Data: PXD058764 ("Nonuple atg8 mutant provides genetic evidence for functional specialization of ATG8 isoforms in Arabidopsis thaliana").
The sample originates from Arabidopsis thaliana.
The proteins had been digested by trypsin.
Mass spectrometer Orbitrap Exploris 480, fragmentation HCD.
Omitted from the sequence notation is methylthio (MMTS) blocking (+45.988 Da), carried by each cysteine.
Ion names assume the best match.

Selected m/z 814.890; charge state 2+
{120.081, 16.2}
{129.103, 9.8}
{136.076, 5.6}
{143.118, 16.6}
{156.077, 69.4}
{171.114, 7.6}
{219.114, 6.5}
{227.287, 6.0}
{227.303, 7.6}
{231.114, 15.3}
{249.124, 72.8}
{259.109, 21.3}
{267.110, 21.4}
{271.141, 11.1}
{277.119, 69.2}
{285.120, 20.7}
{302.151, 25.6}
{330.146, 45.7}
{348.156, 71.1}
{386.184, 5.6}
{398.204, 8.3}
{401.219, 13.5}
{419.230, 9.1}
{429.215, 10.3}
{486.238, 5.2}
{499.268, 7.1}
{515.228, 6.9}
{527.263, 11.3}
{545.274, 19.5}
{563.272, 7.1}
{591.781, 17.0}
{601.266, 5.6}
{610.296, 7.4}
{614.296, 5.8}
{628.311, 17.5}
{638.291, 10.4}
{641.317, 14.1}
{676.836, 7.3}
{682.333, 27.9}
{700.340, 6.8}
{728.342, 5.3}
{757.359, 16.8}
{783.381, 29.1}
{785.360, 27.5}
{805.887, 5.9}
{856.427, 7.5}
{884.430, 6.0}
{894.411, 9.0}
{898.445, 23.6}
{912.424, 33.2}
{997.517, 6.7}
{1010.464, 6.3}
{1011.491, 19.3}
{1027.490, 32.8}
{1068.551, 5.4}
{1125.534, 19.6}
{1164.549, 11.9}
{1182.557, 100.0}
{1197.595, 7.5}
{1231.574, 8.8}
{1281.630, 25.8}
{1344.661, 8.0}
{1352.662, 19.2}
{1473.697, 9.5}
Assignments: 156.08 (y(1)); 285.12 (y(2)); 398.20 (y(3)); 545.27 (y(4)); 682.33 (y(5)); 783.38 (y(6)); 912.42 (y(7)); 1011.49 (y(8)); 1125.53 (y(9)); 563.27 (y(9)^2); 1182.56 (y(10)); 591.78 (y(10)^2); 1281.63 (y(11)); 641.32 (y(11)^2); 1352.66 (y(12)); 676.84 (y(12)^2); 277.12 (b(2)); 348.16 (b(3)); 1231.57 (b(11)); 1344.66 (b(12)); 1473.70 (b(13)); 267.11 (y(2)-H2O); 527.26 (y(4)-H2O); 894.41 (y(7)-H2O); 1164.55 (y(10)-H2O); 259.11 (b(2)-H2O); 330.15 (b(3)-H2O); 429.22 (b(4)-H2O); 486.24 (b(5)-H2O); 601.27 (b(6)-NH3); 249.12 (a(2)); 805.89 (precursor-H2O^2); 143.12 (internal-AV-CO); 171.11 (internal-AV); 219.11 (internal-FA); 271.14 (internal-VGN); 386.18 (internal-THF); 499.27 (internal-THFI); 515.23 (internal-ETHF); 120.08 (immonium F)
Rank 1: EFAVGNVETHFIEH
Estimated confidence: near certain
Monoisotopic mass: 1627.7631 Da
Share of listed intensity explained: 76%
Cleavages seen: 12 of 13
Specificity: one end was not made by the enzyme